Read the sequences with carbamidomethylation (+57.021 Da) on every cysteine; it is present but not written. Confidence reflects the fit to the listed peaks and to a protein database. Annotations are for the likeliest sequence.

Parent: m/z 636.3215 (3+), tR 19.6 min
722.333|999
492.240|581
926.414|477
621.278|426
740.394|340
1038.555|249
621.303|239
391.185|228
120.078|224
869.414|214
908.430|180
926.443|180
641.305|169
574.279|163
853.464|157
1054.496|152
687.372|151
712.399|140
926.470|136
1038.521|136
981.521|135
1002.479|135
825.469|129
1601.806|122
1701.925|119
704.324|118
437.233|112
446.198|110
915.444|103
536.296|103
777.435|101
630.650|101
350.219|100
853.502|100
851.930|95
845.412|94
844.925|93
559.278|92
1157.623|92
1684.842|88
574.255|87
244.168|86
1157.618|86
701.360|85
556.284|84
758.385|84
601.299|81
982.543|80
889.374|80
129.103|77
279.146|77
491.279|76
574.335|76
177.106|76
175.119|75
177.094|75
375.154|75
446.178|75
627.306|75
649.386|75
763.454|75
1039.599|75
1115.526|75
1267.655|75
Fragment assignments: y1 (175.119), int(LHV) (350.219), int(WLH) (437.233), b8++ (491.279), y4 (492.240), int(WLHV) (536.296), y5 (621.278), prec-NH3+++ (630.650), y6-H2O (704.324), a6 (712.399), y6 (722.333), b6 (740.394), y14++ (851.930), b7 (853.464), y7 (869.414), y8 (926.414), b8 (981.521), b9 (1038.555), y9 (1054.496), y14-H2O (1684.842)
Likeliest peptide: GFWLHVLQGFTETSER
Chance of being right: 99%
Competing matches: none found
PTMs: none | Calculated mass: 1905.9373 Da | Error: +2.8 ppm | Matched intensity: 49% | Source protein: Nucleosome assembly protein (A0AAF5D7N2) | Order not shown by the fragments: G1-F2, W3-V6, T13-E15

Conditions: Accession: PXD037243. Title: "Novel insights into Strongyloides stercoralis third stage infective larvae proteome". Taxon: Strongyloides stercoralis. The sample: material: infective third-stage larvae (iL3); time: 3 days agar plate culture; extract: RapiGest SF in TEAB lysate, tryptic digest. Digested with trypsin. MS/MS acquired on TripleTOF 5600.